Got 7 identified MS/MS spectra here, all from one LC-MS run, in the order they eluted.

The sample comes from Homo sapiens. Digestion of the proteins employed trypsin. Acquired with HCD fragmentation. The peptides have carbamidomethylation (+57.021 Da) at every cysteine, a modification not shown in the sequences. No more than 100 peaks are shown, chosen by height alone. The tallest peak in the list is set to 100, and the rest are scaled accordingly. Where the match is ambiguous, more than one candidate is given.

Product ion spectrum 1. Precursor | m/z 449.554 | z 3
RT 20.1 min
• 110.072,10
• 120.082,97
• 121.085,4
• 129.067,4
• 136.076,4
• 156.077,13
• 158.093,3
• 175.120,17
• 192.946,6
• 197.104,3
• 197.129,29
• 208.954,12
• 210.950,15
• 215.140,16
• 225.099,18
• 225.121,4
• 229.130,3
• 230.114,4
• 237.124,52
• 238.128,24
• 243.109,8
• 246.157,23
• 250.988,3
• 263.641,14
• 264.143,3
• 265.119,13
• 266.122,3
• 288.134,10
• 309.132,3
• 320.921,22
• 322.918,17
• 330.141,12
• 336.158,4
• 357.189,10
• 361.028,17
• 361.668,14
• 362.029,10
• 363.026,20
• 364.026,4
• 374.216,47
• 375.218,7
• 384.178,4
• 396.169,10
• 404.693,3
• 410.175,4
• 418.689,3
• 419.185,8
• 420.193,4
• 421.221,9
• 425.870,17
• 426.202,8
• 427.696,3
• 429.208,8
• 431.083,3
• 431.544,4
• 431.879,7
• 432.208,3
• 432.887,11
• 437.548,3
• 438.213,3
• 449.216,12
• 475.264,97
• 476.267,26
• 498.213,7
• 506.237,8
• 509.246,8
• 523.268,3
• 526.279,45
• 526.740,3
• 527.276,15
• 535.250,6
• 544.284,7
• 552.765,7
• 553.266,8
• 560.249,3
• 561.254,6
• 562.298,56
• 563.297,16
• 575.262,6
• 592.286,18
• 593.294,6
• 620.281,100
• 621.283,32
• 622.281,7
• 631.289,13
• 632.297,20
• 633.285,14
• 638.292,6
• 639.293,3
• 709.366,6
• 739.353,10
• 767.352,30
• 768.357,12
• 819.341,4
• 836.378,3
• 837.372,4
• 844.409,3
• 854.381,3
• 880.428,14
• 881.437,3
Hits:
#1 Q(+0.98)ISHGNFSTQAR, firm
Protein's organism: Homo sapiens; Stretches of unproven order: Q1-I2, G5-N6
Identified fragments: 620.281: b6-H2O, 120.082: imm F, 475.264: y4, 562.298: y5, 374.216: y3, 621.283: b6-H2O isotope, 767.352: b7-H2O, 476.267: y4 isotope, 246.157: y2, 225.099: int(SH), 175.120: y1, 563.297: y5 isotope, 215.140: a2, 880.428: y8, 768.357: b7-H2O isotope, 110.072: imm H, 357.189: y3-NH3, 506.237: b5-H2O, 553.266: y10^2+ isotope, 509.246: y9^2+, 622.281: b6-H2O 2nd isotope, 375.218: y3 isotope, 552.765: y10^2+, 544.284: y5-H2O, 709.366: y6, 638.292: b6, 230.114: int(TQ), 121.085: imm F isotope, 384.178: b7-H2O^2+, 225.121: b2-H2O, 427.696: b8-H2O^2+, 309.132: int(HGN), 881.437: y8 isotope, 229.130: y2-NH3, 197.104: int(SH-CO), 854.381: b8-H2O, 639.293: b6 isotope, 158.093: y1-NH3, 432.208: y8-NH3^2+
Another precursor seems to contribute: TYAMVSSH (2+, m/z 448.20): 156.077: y1, 243.109: y2, 265.119: b2, 330.141: y3, 336.158: b3, 429.208: y4, 560.249: y5, 631.289: y6

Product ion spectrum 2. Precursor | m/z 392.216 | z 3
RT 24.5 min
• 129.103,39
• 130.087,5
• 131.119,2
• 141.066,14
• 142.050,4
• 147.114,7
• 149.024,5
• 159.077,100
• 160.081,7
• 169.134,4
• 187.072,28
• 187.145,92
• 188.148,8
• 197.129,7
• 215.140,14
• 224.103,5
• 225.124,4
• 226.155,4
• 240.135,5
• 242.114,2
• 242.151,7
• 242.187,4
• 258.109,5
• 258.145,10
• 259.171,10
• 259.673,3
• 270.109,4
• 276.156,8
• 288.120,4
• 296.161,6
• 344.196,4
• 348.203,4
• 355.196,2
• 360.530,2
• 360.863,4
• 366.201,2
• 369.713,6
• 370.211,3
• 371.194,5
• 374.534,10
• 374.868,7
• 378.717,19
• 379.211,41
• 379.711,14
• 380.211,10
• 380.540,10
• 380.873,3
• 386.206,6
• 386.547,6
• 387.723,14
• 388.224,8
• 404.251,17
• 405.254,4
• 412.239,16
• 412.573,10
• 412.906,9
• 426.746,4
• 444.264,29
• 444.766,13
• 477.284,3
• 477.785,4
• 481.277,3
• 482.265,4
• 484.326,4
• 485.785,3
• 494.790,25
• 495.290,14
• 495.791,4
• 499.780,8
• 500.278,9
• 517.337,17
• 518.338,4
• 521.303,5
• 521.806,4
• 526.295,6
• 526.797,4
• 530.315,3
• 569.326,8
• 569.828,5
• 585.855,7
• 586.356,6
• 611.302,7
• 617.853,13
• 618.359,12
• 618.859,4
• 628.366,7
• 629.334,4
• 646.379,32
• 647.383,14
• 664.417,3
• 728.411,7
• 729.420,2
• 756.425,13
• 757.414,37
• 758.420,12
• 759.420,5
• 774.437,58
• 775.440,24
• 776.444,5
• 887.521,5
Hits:
#1 DATIQELKEK, firm
Protein's organism: Homo sapiens; Stretches of unproven order: D1-A2
Identified fragments: 159.077: a2, 187.145: int(TI-CO), 774.437: y6, 379.211: y6-NH3^2+, 129.103: y1-H2O, 757.414: y6-NH3, 646.379: y5, 444.264: y7^2+, 187.072: b2, 494.790: y8^2+, 775.440: y6 isotope, 378.717: y6-H2O^2+, 404.251: y3, 517.337: y4, 379.711: y6-NH3^2+ isotope, 495.290: y8^2+ isotope, 647.383: y5 isotope, 387.723: y6^2+, 215.140: int(TI), 444.766: y7^2+ isotope, 756.425: y6-H2O, 758.420: y6-NH3 isotope, 380.211: y6-NH3^2+ 2nd isotope, 259.171: y4^2+, 258.145: y2-H2O, 276.156: y2, 388.224: y6^2+ isotope, 188.148: int(TI-CO) isotope, 242.151: int(IQ), 147.114: y1, 160.081: a2 isotope, 197.129: int(TI-H2O), 628.366: y5-H2O, 776.444: y6 2nd isotope, 371.194: int(IQE), 759.420: y6-NH3 2nd isotope, 521.303: y9-H2O^2+, 130.087: y1-NH3, 258.109: int(QE), 887.521: y7, 242.187: int(LK), 495.791: y8^2+ 2nd isotope, 288.120: b3, 518.338: y4 isotope, 270.109: b3-H2O, 405.254: y3 isotope, 521.806: y9-H2O^2+ isotope, 259.673: y4^2+ isotope, 485.785: y8-H2O^2+

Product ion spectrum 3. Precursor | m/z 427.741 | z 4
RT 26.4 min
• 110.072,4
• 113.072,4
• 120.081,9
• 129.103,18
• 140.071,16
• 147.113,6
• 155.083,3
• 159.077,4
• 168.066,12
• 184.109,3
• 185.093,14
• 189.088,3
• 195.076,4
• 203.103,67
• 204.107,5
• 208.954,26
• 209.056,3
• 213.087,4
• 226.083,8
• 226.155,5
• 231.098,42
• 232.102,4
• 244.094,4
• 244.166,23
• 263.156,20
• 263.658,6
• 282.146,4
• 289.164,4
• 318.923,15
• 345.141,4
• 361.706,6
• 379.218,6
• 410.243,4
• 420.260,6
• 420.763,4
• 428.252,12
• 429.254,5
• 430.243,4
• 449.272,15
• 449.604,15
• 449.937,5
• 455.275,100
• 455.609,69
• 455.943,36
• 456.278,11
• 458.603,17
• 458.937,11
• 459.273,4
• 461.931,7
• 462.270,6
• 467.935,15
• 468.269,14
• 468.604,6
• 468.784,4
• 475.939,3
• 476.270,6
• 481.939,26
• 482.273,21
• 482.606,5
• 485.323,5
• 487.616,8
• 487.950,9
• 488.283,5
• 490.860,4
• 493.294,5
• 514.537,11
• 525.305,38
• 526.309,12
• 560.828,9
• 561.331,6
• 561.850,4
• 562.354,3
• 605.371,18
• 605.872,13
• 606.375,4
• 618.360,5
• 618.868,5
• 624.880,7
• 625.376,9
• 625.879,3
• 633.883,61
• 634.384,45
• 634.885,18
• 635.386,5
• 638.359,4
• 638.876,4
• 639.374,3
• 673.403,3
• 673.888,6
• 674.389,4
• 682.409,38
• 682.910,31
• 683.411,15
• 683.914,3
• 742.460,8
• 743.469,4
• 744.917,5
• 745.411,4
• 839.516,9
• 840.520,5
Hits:
#1 TENPGSIRISKPPSPK, firm
Protein's organism: Homo sapiens; Stretches of unproven order: T1-E2, I7-K11, P12-S14
Identified fragments: 455.275: y13^3+, 455.609: y13^3+ isotope, 203.103: a2, 633.883: y12^2+, 634.384: y12^2+ isotope, 231.098: b2, 525.305: y5, 682.409: y13^2+, 455.943: y13^3+ 2nd isotope, 682.910: y13^2+ isotope, 244.166: y2, 263.156: y5^2+, 634.885: y12^2+ 2nd isotope, 605.371: y11^2+, 129.103: y1-H2O, 683.411: y13^2+ 2nd isotope, 185.093: int(PS), 605.872: y11^2+ isotope, 526.309: y5 isotope, 456.278: y13^3+ 3rd isotope, 625.376: y12-H2O^2+ isotope, 226.083: int(EN-H2O), 624.880: y12-H2O^2+, 263.658: y5^2+ isotope, 147.113: y1, 204.107: a2 isotope, 493.294: y14^3+, 226.155: y2-H2O, 635.386: y12^2+ 3rd isotope, 485.323: int(RISK), 213.087: b2-H2O, 282.146: int(PPS), 561.850: y10^2+, 410.243: y4-H2O, 232.102: b2 isotope, 606.375: y11^2+ 2nd isotope, 345.141: b3, 244.094: int(EN), 155.083: int(PG), 673.403: y13-H2O^2+, 562.354: y10^2+ isotope, 625.879: y12-H2O^2+ 2nd isotope, 683.914: y13^2+ 3rd isotope

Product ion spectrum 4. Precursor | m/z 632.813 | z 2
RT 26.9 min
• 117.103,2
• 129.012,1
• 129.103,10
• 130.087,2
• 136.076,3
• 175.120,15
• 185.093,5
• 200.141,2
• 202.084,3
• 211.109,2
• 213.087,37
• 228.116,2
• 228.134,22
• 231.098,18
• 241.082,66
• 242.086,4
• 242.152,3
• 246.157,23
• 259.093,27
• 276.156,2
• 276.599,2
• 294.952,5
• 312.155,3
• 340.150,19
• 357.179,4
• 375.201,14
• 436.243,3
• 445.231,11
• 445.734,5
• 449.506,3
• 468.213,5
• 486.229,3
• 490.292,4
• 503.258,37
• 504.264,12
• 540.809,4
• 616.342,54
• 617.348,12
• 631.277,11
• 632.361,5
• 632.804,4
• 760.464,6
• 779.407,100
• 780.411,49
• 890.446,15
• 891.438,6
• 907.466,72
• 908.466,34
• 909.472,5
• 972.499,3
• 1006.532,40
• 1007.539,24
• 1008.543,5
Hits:
#1 (+42.01)-SEVQYIQEAR, firm
Protein's organism: Homo sapiens; Stretches of unproven order: S1-E2
Identified fragments: 779.407: y6, 907.466: y7, 241.082: b2-H2O, 616.342: y5, 780.411: y6 isotope, 1006.532: y8, 503.258: y4, 908.466: y7 isotope, 259.093: b2, 1007.539: y8 isotope, 246.157: y2, 228.134: int(VQ), 340.150: b3-H2O, 231.098: a2, 175.120: y1, 890.446: y7-NH3, 375.201: y3, 504.264: y4 isotope, 617.348: y5 isotope, 445.231: y7-H2O^2+, 1008.543: y8 2nd isotope, 445.734: y7-H2O^2+ isotope, 909.472: y7 2nd isotope, 468.213: b4-H2O, 242.086: b2-H2O isotope, 357.179: int(EVQ), 242.152: int(IQ), 136.076: imm Y, 486.229: y4-NH3, 200.141: int(VQ-CO)

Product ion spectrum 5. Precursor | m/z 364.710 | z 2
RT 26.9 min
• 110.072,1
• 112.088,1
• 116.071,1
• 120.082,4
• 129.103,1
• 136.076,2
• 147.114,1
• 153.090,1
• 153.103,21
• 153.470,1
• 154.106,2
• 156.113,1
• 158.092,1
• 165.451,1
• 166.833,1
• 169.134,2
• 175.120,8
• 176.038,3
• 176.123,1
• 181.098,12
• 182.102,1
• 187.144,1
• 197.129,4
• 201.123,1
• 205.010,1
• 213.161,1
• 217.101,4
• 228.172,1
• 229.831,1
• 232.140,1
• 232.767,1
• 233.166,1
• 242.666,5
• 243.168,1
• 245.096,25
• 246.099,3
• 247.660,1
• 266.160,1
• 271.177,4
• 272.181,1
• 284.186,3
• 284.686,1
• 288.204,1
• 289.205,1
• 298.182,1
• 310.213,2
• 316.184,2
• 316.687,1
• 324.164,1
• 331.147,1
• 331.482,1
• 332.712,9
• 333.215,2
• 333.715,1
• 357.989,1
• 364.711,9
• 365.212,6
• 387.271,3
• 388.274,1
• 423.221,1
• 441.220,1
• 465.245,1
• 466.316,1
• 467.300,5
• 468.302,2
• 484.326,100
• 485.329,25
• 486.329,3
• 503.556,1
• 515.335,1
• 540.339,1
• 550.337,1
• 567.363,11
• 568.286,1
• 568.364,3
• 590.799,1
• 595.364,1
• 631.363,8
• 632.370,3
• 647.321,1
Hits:
#1 PM(+15.99)PVIR, firm
Protein's organism: Homo sapiens; Stretches of unproven order: none
Identified fragments: 484.326: y4, 245.096: b2, 485.329: y4 isotope, 181.098: b2-CH4SO, 567.363: y5-CH4SO, 364.711: precursor^2+, 332.712: precursor-CH4SO^2+, 175.120: y1, 631.363: y5, 365.212: precursor^2+ isotope, 467.300: y4-NH3, 242.666: y4^2+, 217.101: a2, 271.177: y2-NH3, 197.129: int(PV), 284.186: y5-CH4SO^2+, 486.329: y4 2nd isotope, 568.364: y5-CH4SO isotope, 632.370: y5 isotope, 387.271: y3, 246.099: b2 isotope, 333.215: precursor-CH4SO^2+ isotope, 169.134: int(PV-CO), 468.302: y4-NH3 isotope, 310.213: int(PVI), 316.184: y5^2+, 288.204: y2, 243.168: y4^2+ isotope, 158.092: y1-NH3, 182.102: b2-CH4SO isotope, 388.274: y3 isotope, 466.316: y4-H2O, 441.220: b4, 284.686: y5-CH4SO^2+ isotope, 289.205: y2 isotope, 176.123: y1 isotope, 333.715: precursor-CH4SO^2+ 2nd isotope, 272.181: y2-NH3 isotope, 316.687: y5^2+ isotope, 213.161: int(VI), 112.088: imm R-NH3

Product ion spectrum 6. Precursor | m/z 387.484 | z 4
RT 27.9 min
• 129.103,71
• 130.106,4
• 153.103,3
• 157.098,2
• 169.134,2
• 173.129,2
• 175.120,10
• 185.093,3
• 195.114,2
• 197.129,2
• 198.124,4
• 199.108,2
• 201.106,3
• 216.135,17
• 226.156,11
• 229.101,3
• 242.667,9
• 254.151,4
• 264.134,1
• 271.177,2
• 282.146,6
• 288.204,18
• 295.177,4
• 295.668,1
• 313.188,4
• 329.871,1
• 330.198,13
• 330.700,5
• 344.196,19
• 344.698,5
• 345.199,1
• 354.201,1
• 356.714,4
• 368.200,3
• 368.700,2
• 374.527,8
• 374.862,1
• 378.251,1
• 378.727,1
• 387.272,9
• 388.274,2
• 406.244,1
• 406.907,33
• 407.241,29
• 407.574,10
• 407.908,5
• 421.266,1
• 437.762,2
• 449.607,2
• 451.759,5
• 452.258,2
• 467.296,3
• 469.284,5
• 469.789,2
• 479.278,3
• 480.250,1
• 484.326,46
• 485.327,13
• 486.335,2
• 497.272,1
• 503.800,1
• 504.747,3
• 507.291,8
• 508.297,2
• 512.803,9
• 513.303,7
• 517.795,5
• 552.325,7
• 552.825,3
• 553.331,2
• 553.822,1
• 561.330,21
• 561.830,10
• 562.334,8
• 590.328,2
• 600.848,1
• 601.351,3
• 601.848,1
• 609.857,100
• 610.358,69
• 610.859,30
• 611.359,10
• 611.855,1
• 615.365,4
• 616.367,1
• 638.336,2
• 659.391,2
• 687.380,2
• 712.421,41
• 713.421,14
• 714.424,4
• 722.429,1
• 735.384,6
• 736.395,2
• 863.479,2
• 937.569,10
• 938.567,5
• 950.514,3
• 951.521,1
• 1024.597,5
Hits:
#1 ISKPPSPKPMPVIR, firm
Protein's organism: Homo sapiens; Stretches of unproven order: I1-S2, P7-K8, P11-V12
Identified fragments: 609.857: y11^2+, 610.358: y11^2+ isotope, 484.326: y4, 712.421: y6, 406.907: y11^3+, 610.859: y11^2+ 2nd isotope, 407.241: y11^3+ isotope, 561.330: y10^2+, 288.204: y2, 216.135: int(SK), 713.421: y6 isotope, 485.327: y4 isotope, 226.156: int(KP), 561.830: y10^2+ isotope, 407.574: y11^3+ 2nd isotope, 937.569: y8, 175.120: y1, 611.359: y11^2+ 3rd isotope, 242.667: y4^2+, 512.803: y9^2+, 562.334: y10^2+ 2nd isotope, 507.291: int(PPSPK), 552.325: y10-H2O^2+, 513.303: y9^2+ isotope, 282.146: int(PPS), 469.284: y8^2+, 407.908: y11^3+ 3rd isotope, 938.567: y8 isotope, 1024.597: y9, 714.424: y6 2nd isotope, 356.714: y6^2+, 313.188: int(SKP), 198.124: int(SK-H2O), 295.177: int(SKP-H2O), 615.365: y5, 467.296: y4-NH3, 229.101: int(PM), 185.093: int(PS), 552.825: y10-H2O^2+ isotope, 201.106: int(PM-CO), 169.134: int(PV-CO), 157.098: int(PS-CO), 195.114: int(PP), 271.177: y2-NH3, 486.335: y4 2nd isotope, 553.331: y10-H2O^2+ 2nd isotope, 173.129: a2, 469.789: y8^2+ isotope, 197.129: int(PV), 449.607: y12^3+, 638.336: int(PSPKPM), 508.297: int(PPSPK) isotope, 503.800: y9-H2O^2+, 600.848: y11-H2O^2+, 264.134: int(PPS-H2O), 616.367: y5 isotope

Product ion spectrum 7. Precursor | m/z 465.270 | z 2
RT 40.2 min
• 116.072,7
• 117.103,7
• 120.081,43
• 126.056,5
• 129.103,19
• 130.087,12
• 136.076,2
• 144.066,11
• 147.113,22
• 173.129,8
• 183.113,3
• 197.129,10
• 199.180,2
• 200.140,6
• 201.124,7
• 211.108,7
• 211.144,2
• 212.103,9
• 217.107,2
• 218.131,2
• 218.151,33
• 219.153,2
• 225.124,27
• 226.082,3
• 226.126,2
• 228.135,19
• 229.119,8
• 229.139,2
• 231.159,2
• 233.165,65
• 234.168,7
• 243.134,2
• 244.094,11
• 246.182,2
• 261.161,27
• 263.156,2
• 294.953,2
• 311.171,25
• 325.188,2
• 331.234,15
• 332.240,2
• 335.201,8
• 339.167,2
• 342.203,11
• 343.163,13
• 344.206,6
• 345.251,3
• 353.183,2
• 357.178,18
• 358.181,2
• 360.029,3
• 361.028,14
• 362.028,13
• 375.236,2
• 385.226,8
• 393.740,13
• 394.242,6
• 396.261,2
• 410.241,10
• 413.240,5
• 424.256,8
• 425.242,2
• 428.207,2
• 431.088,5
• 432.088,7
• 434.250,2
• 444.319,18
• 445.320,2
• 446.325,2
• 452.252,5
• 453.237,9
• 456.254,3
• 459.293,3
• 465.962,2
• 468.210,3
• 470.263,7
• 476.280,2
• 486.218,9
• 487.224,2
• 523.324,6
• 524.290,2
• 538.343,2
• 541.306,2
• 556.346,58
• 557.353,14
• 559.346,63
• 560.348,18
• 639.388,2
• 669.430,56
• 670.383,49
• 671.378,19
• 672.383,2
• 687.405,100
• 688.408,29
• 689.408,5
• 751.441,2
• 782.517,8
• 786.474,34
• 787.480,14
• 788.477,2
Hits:
#1 (+42.01)-TVQDLLAK, firm
Protein's organism: Homo sapiens; Stretches of unproven order: none
Identified fragments: 687.405: y6, 559.346: y5, 670.383: y6-NH3, 786.474: y7, 218.151: y2, 688.408: y6 isotope, 225.124: b2-H2O, 147.113: y1, 228.135: int(VQ), 129.103: y1-H2O, 357.178: int(QDL), 560.348: y5 isotope, 444.319: y4, 331.234: y3, 787.480: y7 isotope, 393.740: y7^2+, 343.163: int(VQD), 130.087: y1-NH3, 244.094: int(QD), 342.203: int(DLL), 144.066: b1, 486.218: b4, 229.119: int(DL), 385.226: y7-NH3^2+, 335.201: y6-H2O^2+, 201.124: y2-NH3, 470.263: int(QDLL), 116.072: a1, 394.242: y7^2+ isotope, 200.140: y2-H2O, 344.206: y6^2+, 689.408: y6 2nd isotope, 413.240: int(DLLA), 468.210: b4-H2O, 243.134: b2, 445.320: y4 isotope, 788.477: y7 2nd isotope, 332.240: y3 isotope, 219.153: y2 isotope, 487.224: b4 isotope, 229.139: int(VQ) isotope, 226.126: b2-H2O isotope, 353.183: b3-H2O, 358.181: int(QDL) isotope